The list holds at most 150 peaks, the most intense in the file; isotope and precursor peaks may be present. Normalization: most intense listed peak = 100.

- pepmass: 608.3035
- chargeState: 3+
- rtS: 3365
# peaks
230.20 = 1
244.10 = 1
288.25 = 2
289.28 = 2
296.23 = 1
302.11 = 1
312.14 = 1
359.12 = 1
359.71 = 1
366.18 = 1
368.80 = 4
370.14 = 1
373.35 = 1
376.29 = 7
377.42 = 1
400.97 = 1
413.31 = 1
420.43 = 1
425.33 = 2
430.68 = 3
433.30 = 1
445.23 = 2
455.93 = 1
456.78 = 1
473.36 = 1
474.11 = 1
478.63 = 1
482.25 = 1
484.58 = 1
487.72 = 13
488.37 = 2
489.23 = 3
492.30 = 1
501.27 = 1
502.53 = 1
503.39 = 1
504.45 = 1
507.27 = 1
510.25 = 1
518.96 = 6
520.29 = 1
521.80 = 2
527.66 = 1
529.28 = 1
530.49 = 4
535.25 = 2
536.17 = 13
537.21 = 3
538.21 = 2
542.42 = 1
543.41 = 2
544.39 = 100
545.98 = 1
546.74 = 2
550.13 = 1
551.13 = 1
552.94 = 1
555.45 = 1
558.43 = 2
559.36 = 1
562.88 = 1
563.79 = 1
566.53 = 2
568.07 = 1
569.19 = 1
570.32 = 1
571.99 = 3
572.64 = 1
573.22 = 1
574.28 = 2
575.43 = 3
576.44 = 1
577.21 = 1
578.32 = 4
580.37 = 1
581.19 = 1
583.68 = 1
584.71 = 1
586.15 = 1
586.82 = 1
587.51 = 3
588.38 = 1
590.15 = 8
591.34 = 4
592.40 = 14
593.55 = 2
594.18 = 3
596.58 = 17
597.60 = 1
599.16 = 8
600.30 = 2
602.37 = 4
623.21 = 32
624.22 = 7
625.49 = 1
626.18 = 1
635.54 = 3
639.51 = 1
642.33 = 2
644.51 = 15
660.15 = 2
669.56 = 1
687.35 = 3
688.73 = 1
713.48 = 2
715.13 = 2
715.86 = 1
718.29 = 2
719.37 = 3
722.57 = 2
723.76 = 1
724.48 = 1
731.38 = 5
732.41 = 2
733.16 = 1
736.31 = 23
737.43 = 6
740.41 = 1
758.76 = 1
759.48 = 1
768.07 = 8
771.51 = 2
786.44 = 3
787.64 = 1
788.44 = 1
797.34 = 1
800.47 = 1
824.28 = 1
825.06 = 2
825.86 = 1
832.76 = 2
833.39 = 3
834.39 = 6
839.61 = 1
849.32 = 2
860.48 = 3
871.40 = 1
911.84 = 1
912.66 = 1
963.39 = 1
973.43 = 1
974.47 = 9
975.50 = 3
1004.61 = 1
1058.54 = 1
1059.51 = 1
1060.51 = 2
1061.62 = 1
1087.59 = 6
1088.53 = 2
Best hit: [TMT6plex]-C[Carbamidomethyl]VLEENLLSC[Carbamidomethyl]SNR
Match confidence: very strong
Close rivals: none found
Modifications: a TMT 6/10/11-plex tag on the N-terminus, carbamidomethylation on C1 and carbamidomethylation on C10
Monoisotopic mass: 1821.8916 Da
Precursor error: -1.6 ppm
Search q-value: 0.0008
Order not shown by the fragments: C1-V2
Annotation: 289.28 is y2 | 368.80 is y6++ | 376.29 is y3 | 377.42 is y3 isotope | 487.72 is b6++ | 489.23 is b2 | 536.17 is y4 | 537.21 is y4 isotope | 544.39 is b7++ | 546.74 is y9++ | 602.37 is b3 | 623.21 is y5 | 624.22 is y5 isotope | 644.51 is b9++ | 718.29 is y6-H2O | 731.38 is b4 | 732.41 is b4 isotope | 736.31 is y6 | 737.43 is y6 isotope | 825.06 is b12++ | 860.48 is b5 | 974.47 is b6 | 975.50 is b6 isotope | 1087.59 is b7 | 1088.53 is b7 isotope

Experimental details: Biological source: Mus musculus. Sample conditions: strain: embryonic stem cells; material: cells; extract: CAPTURE2.0 biotin pull-down (biotinylated dCas9 with MIR-targeting sgRNAs). The sample was digested using trypsin. Fragmentation was carried out by CID, with Orbitrap Eclipse as the instrument. MS2 resolution: low (0.5 m/z tolerance).